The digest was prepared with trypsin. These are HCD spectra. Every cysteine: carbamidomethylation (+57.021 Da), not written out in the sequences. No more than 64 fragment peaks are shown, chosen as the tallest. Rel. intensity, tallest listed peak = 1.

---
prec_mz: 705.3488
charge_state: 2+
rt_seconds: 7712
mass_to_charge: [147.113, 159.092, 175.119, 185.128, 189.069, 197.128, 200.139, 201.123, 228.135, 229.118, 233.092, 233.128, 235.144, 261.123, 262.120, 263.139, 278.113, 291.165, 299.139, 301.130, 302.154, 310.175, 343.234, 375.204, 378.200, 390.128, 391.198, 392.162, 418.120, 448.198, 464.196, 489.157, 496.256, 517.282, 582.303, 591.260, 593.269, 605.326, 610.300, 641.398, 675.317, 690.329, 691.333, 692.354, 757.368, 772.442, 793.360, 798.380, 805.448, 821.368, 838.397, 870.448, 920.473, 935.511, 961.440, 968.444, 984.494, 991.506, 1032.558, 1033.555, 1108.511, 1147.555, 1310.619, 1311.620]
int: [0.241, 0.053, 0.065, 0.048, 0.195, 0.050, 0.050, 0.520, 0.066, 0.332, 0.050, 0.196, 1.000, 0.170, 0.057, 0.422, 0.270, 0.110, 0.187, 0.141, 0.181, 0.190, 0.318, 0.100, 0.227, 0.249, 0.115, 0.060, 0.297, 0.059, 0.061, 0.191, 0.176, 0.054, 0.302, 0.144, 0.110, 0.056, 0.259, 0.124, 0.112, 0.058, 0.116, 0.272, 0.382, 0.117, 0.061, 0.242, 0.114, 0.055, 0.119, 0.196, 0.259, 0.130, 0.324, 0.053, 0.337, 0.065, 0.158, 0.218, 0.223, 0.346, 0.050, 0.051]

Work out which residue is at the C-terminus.
Lysine, written K.

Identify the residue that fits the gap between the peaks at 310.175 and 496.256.
The distance between the peaks is 186.081, which fits the residue mass of tryptophan (W), 186.079.

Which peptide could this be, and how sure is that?
VYYNLFNWYK
Confidence: very high, 99%

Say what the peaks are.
{"147.11": "y1", "159.09": "imm(W)", "235.14": "a2", "263.14": "b2", "310.18": "y2", "375.20": "NLF internal", "391.20": "YNL internal", "448.20": "FNW internal", "464.20": "NWY internal", "496.26": "y3", "593.27": "y4-NH3", "610.30": "y4", "757.37": "y5", "870.45": "y6", "984.49": "y7", "1147.56": "y8", "1310.62": "y9", "1311.62": "y9 isotope"}
Probably co-isolated: DLFPYMAGAVPVK, 2+, precursor 704.37. Ions: b2 229.12, y3 343.23, y7 641.40, y8 772.44, y10 1032.56